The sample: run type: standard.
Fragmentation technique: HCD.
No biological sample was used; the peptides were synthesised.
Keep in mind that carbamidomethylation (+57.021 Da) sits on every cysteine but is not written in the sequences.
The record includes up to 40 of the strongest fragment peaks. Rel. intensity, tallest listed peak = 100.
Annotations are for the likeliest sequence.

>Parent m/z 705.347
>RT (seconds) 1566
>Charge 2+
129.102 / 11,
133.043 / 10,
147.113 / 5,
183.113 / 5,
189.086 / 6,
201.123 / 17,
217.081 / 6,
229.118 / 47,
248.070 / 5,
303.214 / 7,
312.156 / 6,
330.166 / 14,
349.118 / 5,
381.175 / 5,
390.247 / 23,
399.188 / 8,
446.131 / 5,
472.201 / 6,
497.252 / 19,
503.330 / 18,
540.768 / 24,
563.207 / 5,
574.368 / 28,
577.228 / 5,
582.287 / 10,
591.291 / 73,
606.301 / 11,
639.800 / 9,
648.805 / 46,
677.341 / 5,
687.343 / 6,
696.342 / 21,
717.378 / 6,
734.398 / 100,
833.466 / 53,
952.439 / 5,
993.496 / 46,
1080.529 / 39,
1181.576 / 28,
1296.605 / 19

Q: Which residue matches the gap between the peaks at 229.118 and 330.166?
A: gap=101.048; residue=threonine (T); residue mass=101.048

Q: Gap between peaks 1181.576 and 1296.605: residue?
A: It works out to 115.029, which fits aspartate (D) (residue mass 115.027).

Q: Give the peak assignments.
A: 147.113 y(1) +K; 303.214 y(2) +R; 390.247 y(3) +S; 503.330 y(4) +L; 574.368 y(5) +A; 734.398 y(6) +C; 833.466 y(7) +V; 993.496 y(8) +C; 497.252 y(8)++; 1080.529 y(9) +S; 540.768 y(9)++; 1181.576 y(10) +T; 591.291 y(10)++; 1296.605 y(11) +D; 648.805 y(11)++; 229.118 b(2) +ID; 330.166 b(3) +T; 577.228 b(5) +SC; 129.102 y(1)-H2O; 717.378 y(6)-NH3; 582.287 y(10)-H2O++; 639.800 y(11)-H2O++; 312.156 b(3)-H2O; 399.188 b(4)-H2O; 201.123 a(2); 696.342 precursor-H2O++; 189.086 int. TS; 217.081 int. DT; 248.070 int. SC; 349.118 int. TSC; 133.043 immonium C(cam)

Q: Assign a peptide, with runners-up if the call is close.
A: IDTSCVCALSRK
Chance of being right: 99%
Alternative assignments: none